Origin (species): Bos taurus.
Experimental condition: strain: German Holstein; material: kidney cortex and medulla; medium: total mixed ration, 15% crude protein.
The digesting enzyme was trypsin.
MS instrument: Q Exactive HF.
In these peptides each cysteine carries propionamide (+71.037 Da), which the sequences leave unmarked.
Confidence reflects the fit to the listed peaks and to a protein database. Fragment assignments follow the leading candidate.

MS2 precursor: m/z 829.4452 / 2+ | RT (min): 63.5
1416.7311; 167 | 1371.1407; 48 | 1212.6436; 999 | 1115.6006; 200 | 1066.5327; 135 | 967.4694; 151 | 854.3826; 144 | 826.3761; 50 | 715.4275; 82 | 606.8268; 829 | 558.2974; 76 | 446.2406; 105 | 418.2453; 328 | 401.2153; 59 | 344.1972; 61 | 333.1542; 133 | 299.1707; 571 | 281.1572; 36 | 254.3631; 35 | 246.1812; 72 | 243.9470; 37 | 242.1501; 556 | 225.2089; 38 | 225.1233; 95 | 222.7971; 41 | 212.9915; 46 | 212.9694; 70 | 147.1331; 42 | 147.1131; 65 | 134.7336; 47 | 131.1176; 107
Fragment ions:
1212.6436 y11
606.8268 y11++
299.1707 b3
242.1501 b2
418.2453 a4
1115.6006 y10
1416.7311 y13
333.1542 internal-QGF
446.2406 b4
225.1233 b2-NH3
715.4275 y6
558.2974 y10++
246.1812 y2
147.1131 y1
281.1572 b3-H2O
Putative IDs:
* IQGFPPTSDENIIVK (99%)
Molecular formula: C75H120N18O24; Matched intensity: 80%; Bond coverage: 7 of 14; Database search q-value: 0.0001; Organism: Bos taurus; Precursor neutral mass: 1656.876 Da